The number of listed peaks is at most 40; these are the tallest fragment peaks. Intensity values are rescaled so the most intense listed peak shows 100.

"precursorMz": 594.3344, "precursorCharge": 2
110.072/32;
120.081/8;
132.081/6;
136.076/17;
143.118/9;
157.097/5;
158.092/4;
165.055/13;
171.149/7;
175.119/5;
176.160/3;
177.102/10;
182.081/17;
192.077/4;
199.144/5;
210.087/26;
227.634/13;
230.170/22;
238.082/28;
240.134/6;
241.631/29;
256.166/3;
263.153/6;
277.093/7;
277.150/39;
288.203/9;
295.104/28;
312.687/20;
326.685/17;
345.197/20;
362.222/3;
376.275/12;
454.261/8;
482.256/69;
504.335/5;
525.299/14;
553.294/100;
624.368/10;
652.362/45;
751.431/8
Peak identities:
110.07,H immonium
136.08,Y immonium
157.10,internal VG
171.15,internal VV-CO
182.08,y1
199.14,internal VV
230.17,tag ion
256.17,internal VVG
326.69,b4^2+
345.20,b1
454.26,b7^2+
482.26,b2
525.30,a3
553.29,b3
624.37,a4
652.36,b4
751.43,b5
Hits:
  (+229.16)-DHAVVVGVY | 99%
Modified residues: a TMT 6/10/11-plex tag on the N-terminus | Formula: C52[13C]4H87N12[15N]O15 | Calculated mass: 1186.6549 Da | Precursor mass error: -0.6 ppm | Cleavages seen: 7 of 8 | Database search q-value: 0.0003 | Source protein: rRNA 2'-O-methyltransferase fibrillarin (Fib, Q9W1V3) | Taxon: Drosophila melanogaster | Observed mass: 1186.654 Da | Cleavage: one end was not made by the enzyme | Order not fixed by the main ion series: V6-G7

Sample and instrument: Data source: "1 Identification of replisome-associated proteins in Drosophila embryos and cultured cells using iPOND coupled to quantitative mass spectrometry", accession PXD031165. Organism of origin: Drosophila melanogaster. Sample conditions: material: whole embryos; time: 3-5 h after egg laying (post-MZT); extract: iPOND streptavidin pull-down of EdU-labelled nascent chromatin; multiplexed conditions: EdU pulse and thymidine chase replicates. For digestion, trypsin was used. The fragments were produced by HCD.